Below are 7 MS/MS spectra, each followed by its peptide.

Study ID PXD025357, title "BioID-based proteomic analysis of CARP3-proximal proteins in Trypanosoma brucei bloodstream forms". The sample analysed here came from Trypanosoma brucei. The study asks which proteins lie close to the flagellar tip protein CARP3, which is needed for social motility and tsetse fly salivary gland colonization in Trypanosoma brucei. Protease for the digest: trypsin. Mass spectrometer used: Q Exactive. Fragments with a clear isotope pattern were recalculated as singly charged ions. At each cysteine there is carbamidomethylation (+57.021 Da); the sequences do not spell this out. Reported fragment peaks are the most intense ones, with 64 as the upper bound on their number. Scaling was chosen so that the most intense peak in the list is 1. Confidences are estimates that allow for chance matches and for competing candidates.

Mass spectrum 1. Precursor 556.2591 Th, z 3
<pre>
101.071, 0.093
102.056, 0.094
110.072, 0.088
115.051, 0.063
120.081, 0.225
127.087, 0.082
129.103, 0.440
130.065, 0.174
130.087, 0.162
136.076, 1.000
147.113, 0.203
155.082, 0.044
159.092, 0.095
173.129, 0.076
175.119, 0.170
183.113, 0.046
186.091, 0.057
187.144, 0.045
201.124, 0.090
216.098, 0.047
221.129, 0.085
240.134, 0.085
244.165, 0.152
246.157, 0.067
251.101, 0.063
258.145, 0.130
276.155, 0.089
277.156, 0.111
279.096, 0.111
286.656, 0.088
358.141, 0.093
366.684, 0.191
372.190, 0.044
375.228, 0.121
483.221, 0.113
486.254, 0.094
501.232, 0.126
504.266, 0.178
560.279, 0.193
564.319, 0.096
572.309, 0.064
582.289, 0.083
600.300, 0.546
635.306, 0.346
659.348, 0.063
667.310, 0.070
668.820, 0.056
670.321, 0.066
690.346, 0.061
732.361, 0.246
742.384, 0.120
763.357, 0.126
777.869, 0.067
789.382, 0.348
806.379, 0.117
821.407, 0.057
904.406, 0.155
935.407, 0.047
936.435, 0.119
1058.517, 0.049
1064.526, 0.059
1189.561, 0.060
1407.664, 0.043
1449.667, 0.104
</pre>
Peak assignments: 102.06 = imm E; 115.05 = b2+; 127.09 = internal GP-CO; 129.10 = y1-H2O+; 130.09 = y1-NH3+; 136.08 = imm Y; 147.11 = y1+; 155.08 = internal GP; 216.10 = a3+; 251.10 = internal YD-CO; 258.15 = y2-H2O+; 276.16 = y2+; 279.10 = internal YD; 358.14 = internal PME; 366.68 = y6++; 372.19 = b4+; 375.23 = y3+; 483.22 = b5-H2O+; 486.25 = y4-H2O+; 501.23 = b5+; 504.27 = y4+; 572.31 = a6+; 582.29 = b6-H2O+; 600.30 = b6+; 635.31 = y5+; 732.36 = y6+; 763.36 = b7+; 789.38 = y7+; 904.41 = y8+; 935.41 = b9+
Call: GGEKEVYDGPMEVEK
Confidence in the match: near certain, 99%
Other contenders: nothing close
Error: -0.1 ppm
Cleavages seen: 12 of 14
Taxon: Trypanosoma brucei

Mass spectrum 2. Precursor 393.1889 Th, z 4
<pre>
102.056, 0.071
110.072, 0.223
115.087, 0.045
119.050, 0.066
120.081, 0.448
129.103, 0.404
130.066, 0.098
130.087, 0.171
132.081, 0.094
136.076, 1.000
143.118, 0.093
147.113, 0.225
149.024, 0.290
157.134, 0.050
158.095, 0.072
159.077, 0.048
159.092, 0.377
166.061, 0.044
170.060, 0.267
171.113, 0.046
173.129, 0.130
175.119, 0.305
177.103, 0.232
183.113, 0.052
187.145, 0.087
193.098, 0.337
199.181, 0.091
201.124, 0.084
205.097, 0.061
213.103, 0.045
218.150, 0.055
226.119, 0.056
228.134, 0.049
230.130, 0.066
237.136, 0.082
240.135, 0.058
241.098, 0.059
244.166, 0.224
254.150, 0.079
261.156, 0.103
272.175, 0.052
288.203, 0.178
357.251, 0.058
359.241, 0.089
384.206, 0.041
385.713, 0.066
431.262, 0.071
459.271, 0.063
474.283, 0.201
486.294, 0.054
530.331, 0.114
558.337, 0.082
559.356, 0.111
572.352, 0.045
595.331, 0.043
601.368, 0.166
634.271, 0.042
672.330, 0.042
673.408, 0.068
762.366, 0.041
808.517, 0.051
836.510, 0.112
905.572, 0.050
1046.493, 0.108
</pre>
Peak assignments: 110.07 = imm H; 120.08 = imm F; 129.10 = y1-H2O+; 130.09 = y1-NH3+; 136.08 = imm Y; 147.11 = y1+; 193.10 = a2+; 201.12 = y2-NH3+; 218.15 = y2+; 384.21 = internal FVH; 634.27 = y6+; 762.37 = y7+; 1046.49 = y9+
Call: GYGFVHFKDDDAAK
Confidence in the match: very likely, 90%
Other contenders: nothing close
Error: +0.3 ppm
Cleavages seen: 5 of 13
Taxon: Trypanosoma brucei

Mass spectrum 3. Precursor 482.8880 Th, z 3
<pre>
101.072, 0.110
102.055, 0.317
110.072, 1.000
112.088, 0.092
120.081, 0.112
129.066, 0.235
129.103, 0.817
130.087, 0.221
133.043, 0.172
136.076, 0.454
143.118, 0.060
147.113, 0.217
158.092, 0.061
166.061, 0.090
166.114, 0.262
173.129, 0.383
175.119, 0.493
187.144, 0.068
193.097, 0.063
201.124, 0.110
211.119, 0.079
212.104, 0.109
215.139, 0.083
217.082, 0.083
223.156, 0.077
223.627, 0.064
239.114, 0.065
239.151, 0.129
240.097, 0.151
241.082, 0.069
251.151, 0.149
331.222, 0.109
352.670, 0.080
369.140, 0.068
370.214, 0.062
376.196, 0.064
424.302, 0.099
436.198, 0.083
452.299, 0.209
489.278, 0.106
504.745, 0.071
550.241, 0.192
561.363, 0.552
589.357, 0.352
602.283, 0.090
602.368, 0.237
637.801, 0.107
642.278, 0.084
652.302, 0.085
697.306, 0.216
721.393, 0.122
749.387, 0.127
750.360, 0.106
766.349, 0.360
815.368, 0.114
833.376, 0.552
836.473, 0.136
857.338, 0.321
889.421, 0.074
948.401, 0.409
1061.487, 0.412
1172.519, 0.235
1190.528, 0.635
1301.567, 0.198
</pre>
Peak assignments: 101.07 = a1+; 102.06 = imm E; 112.09 = imm R-NH3; 158.09 = y1-NH3+; 166.11 = y2++; 175.12 = y1+; 223.63 = y3++; 239.11 = b2-H2O+; 240.10 = b2-NH3+; 331.22 = y2+; 352.67 = y5++; 369.14 = b3-NH3+; 815.37 = y6-H2O+; 833.38 = y6+; 948.40 = y7+; 1061.49 = y8+; 1172.52 = y9-H2O+; 1190.53 = y9+; 1301.57 = y10-NH3+
Call: QQELDEEEDRR
Confidence in the match: near certain, 99%
Other contenders: nothing close
Error: +2.7 ppm
Cleavages seen: 8 of 10
Taxon: Trypanosoma brucei

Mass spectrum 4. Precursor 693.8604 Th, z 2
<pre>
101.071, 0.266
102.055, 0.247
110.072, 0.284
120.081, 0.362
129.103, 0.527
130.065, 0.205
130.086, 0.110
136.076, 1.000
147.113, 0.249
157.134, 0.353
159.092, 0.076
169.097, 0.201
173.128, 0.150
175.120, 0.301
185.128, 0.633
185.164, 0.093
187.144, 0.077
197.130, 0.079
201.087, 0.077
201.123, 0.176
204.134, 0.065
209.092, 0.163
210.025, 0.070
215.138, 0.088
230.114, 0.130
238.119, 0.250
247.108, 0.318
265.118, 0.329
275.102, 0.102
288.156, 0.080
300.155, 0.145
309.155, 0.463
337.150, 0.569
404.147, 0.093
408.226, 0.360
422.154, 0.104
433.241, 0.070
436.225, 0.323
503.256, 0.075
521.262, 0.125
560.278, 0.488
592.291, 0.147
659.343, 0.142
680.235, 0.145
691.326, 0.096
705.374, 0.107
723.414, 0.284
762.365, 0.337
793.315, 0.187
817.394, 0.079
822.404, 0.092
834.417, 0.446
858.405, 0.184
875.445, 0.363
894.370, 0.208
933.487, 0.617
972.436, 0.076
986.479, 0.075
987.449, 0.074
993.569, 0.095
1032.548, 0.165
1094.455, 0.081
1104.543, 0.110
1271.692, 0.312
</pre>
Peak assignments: 102.06 = a1+; 129.10 = y1-H2O+; 130.09 = y1-NH3+; 147.11 = y1+; 204.13 = y2+; 209.09 = b2-H2O+; 337.15 = b4-H2O+; 436.23 = b5-H2O+; 521.26 = y5+; 592.29 = y6+; 705.37 = y7+; 817.39 = y8-NH3+; 834.42 = y8+; 933.49 = y9+; 1032.55 = y10+
Call: EPGAVVELASTEGK
Confidence in the match: near certain, 99%
Other contenders: nothing close
Error: +1.7 ppm
Cleavages seen: 8 of 13
Taxon: Trypanosoma brucei

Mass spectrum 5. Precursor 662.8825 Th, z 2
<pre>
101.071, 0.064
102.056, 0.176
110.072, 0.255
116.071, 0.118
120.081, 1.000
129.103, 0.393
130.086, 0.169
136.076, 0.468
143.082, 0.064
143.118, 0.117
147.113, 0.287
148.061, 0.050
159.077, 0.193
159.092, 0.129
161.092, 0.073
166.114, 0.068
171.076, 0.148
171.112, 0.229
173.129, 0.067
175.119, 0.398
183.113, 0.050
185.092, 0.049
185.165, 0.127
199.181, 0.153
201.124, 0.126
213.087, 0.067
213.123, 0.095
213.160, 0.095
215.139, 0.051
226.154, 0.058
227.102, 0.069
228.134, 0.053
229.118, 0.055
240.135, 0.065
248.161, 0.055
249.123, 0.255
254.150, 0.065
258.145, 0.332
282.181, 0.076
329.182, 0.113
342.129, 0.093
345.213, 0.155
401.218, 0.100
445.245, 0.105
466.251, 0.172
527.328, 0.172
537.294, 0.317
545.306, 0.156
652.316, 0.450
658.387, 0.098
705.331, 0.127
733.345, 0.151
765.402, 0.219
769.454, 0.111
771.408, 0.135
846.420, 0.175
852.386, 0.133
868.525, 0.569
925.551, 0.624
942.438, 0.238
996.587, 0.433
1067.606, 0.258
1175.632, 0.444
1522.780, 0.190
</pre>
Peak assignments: 159.08 = b2+; 175.12 = y1+; 240.14 = b3-H2O+; 258.15 = b3+; 329.18 = b4+; 545.31 = y5+; 658.39 = y6+; 868.53 = y8+; 925.55 = y9+; 996.59 = y10+
Call: SAVAAGPLIGDVVR
Confidence in the match: near certain, 99%
Other contenders: nothing close
Error: -0.5 ppm
Cleavages seen: 8 of 13
Taxon: Trypanosoma brucei

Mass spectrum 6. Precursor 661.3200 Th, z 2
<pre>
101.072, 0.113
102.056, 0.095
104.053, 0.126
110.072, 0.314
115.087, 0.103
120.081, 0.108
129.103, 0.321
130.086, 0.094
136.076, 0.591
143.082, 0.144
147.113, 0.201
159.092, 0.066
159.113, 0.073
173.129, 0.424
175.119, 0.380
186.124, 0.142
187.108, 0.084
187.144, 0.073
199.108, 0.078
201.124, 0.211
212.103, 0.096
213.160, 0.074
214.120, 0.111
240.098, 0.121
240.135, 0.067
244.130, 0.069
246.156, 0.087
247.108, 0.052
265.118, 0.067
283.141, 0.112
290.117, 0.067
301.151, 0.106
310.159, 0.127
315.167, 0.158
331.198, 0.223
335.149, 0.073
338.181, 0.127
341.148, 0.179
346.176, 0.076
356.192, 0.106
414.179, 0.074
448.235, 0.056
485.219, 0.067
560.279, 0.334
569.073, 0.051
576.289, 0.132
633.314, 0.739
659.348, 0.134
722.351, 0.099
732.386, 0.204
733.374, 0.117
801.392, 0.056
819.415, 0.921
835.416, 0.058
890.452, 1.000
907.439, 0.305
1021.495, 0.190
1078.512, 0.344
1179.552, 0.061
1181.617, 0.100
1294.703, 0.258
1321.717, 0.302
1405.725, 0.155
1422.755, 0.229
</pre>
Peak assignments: 101.07 = imm Q; 104.05 = imm M; 115.09 = a2+; 143.08 = b2+; 159.11 = internal SV-CO; 175.12 = y1+; 187.11 = internal SV; 244.13 = b3+; 283.14 = b4-H2O+; 290.12 = internal TGM; 301.15 = b4+; 315.17 = internal ASVG; 335.15 = y2+; 414.18 = b5-H2O+; 448.24 = y3+; 485.22 = b6-H2O+; 576.29 = y4+; 633.31 = y5+; 732.39 = y6+; 819.42 = y7+; 890.45 = y8+; 1021.50 = y9+; 1078.51 = y10+; 1179.55 = y11+
Call: AATGMASVGQLCR
Confidence in the match: near certain, 99%
Other contenders: nothing close
Error: -1.8 ppm
Cleavages seen: 11 of 12
Taxon: Trypanosoma brucei

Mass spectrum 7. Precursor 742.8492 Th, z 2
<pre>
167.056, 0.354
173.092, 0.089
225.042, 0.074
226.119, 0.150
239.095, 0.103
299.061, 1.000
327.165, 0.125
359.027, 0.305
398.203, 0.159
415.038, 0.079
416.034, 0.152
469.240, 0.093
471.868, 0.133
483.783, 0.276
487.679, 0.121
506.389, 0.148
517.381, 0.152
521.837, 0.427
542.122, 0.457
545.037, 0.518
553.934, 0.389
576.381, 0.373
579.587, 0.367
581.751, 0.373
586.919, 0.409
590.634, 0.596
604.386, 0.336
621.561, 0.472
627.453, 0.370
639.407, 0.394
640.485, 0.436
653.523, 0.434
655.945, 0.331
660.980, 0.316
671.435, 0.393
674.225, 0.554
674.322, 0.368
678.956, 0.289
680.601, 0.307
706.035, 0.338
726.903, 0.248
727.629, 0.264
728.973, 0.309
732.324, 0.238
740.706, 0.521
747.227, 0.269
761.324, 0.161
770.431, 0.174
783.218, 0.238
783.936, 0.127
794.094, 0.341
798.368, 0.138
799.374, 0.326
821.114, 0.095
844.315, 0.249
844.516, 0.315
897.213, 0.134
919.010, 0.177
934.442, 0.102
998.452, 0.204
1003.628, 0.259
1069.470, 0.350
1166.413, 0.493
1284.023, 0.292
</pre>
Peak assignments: 173.09 = b2+; 226.12 = b3-H2O+; 327.17 = b4-H2O+; 398.20 = b5-H2O+; 469.24 = b6-H2O+; 798.37 = y8+; 934.44 = y10-CH4SO+; 998.45 = y10+; 1069.47 = y11+
Call: ATATAAAETGATSM(ox)SK
Confidence in the match: very likely, 90%
Other contenders: nothing close
Error: +0.9 ppm
Cleavages seen: 4 of 15
Taxon: Trypanosoma brucei